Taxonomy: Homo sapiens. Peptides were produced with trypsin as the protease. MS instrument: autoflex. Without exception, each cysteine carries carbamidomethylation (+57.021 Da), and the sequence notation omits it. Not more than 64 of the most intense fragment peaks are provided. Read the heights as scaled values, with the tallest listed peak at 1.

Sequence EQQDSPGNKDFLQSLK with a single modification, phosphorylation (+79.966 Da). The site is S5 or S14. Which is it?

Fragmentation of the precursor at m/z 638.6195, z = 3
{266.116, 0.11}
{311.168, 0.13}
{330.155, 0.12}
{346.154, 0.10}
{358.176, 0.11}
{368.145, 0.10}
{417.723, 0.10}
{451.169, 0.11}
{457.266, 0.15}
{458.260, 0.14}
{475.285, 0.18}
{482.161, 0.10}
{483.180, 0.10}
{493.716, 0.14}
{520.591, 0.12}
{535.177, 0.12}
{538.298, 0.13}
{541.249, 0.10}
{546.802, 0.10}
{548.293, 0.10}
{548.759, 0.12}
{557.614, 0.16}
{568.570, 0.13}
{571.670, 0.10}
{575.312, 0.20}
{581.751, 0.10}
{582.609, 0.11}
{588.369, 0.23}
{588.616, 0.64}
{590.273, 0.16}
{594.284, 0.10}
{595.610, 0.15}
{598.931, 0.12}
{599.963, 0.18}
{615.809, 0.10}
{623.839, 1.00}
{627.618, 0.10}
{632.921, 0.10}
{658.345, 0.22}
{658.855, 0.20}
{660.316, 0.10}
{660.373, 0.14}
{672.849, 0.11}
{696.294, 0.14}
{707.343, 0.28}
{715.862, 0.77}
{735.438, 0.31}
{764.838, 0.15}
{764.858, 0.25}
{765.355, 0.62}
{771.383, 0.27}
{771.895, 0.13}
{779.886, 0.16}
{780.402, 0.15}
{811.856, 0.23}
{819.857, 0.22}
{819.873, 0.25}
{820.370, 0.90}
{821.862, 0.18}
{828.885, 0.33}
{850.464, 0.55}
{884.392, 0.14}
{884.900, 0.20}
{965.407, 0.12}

The location is S5: EQQDS(ph)PGNKDFLQSLK. S5 fits y11^2 at 623.839, y6 at 735.438 and y7 at 850.464; the alternative, S14, fails to.

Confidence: confident, 99%
What each peak is: 358.176 = a3, 458.260 = y4-NH3, 475.285 = y4, 483.180 = b4-H2O, 538.298 = y9-NH3^2, 546.802 = y9^2, 575.312 = y10^2, 588.369 = y5, 595.610 = y15^3, 623.839 = y11^2, 658.345 = y12-H3PO4^2, 707.343 = y12^2, 715.862 = y13-H3PO4^2, 735.438 = y6, 764.858 = y13^2, 779.886 = y14-H3PO4^2, 819.873 = y14-H2O^2, 820.370 = y14-NH3^2, 828.885 = y14^2, 850.464 = y7, 884.392 = b15^2, 884.900 = b15^2 isotope